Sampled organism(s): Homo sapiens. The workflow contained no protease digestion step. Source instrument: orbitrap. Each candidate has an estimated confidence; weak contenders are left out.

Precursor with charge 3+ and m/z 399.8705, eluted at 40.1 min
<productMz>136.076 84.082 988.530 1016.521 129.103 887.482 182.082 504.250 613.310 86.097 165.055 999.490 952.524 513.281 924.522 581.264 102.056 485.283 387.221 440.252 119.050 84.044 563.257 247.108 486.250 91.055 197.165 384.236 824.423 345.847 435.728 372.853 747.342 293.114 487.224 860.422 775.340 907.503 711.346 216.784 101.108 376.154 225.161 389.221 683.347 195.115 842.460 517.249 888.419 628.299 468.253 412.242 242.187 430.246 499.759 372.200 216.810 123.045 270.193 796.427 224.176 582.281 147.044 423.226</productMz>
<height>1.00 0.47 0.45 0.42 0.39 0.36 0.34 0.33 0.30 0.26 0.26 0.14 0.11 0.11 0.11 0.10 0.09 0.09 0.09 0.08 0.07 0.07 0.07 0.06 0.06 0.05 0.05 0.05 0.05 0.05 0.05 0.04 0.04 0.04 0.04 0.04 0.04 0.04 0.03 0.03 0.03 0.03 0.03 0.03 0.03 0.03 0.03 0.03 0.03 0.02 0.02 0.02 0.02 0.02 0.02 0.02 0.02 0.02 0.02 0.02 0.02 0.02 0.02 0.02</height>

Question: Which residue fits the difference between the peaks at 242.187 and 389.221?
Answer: The separation is 147.034, consistent with methionine (M) with oxidation at residue mass 147.035.

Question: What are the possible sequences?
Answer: KLM(ox)DLRNEY 99%

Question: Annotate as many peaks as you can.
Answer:
182.082,y1 +Y
581.264,y4 +RNE
242.187,b2 +KL
389.221,b3 +M(ox)
195.115,b3^2
504.250,b4 +D
387.221,b6^2 +LR
887.482,b7 +N
1016.521,b8 +E
293.114,y2-H2O
563.257,y4-H2O
224.176,b2-H2O
225.161,b2-NH3
372.200,b3-NH3
440.252,b4-CH4SO
487.224,b4-NH3
435.728,b7-NH3^2
952.524,b8-CH4SO
999.490,b8-NH3
499.759,b8-H2O^2
101.108,a1
988.530,a8
270.193,int. LR
376.154,int. LM(ox)D
384.236,int. LRN
513.281,int. LRNE
84.044,imm(E-H2O)
84.082,imm(K-NH3)
86.097,imm(L/I)
102.056,imm(E)
136.076,imm(Y)

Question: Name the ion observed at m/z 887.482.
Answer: The m/z 887.482 peak is b7, meaning the first 7 residues (KLMDLRN), charge 1+.

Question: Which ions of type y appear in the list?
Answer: y1 and y4.

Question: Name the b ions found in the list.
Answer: b2, b3, b4, b6, b7 and b8.